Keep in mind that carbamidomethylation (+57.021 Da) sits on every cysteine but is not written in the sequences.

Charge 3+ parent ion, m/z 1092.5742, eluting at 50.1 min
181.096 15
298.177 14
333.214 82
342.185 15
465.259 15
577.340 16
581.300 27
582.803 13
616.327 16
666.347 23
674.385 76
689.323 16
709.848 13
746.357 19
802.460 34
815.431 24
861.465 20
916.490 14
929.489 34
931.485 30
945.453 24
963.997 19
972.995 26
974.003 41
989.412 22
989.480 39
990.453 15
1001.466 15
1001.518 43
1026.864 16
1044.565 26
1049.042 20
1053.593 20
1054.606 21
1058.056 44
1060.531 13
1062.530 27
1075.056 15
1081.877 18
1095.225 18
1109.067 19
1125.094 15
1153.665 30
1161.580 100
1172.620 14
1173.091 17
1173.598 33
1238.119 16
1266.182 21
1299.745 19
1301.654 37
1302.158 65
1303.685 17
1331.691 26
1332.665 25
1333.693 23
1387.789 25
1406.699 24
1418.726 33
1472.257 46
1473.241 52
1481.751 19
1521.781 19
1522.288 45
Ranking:
1. TVLGELGINRVFSN[Deamidated]GADLSGITEEQPLMVSK | 0.75
2. TVLGELGIN[Deamidated]RVFSNGADLSGITEEQPLMVSK | 0.05
The peaks do not settle the modification site.
Neutral mass: 3274.701 Da
Ion assignments for the first candidate: 333.214 is y3; 577.340 is y5; 674.385 is y6; 802.460 is y7; 931.485 is y8; 1060.531 is y9; 1161.580 is y10; 581.300 is y10 2+; 1331.691 is y12; 666.347 is y12 2+; 1418.726 is y13; 945.453 is y18 2+; 1062.530 is y20 2+; 1303.685 is y24 2+; 1481.751 is y28 2+; 1053.593 is b10; 1299.745 is b12; 815.431 is b16 2+; 929.489 is b18 2+; 972.995 is b19 2+; 1001.518 is b20 2+; 1058.056 is b21 2+; 1173.091 is b23 2+; 1301.654 is b25 2+; 1406.699 is b27 2+; 1472.257 is b28 2+; 1521.781 is b29 2+; 1238.119 is y23-H2O 2+; 1473.241 is y28-NH3 2+; 963.997 is b19-H2O 2+; 1049.042 is b21-H2O 2+; 342.185 is internal-PLM; 1173.598 is b23 2+ 13C; 1302.158 is b25 2+ 13C; 1522.288 is b29 2+ 13C

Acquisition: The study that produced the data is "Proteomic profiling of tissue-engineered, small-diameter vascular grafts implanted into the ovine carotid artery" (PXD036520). organism=Ovis aries. Digestion protease: trypsin. Instrument | timsTOF Pro.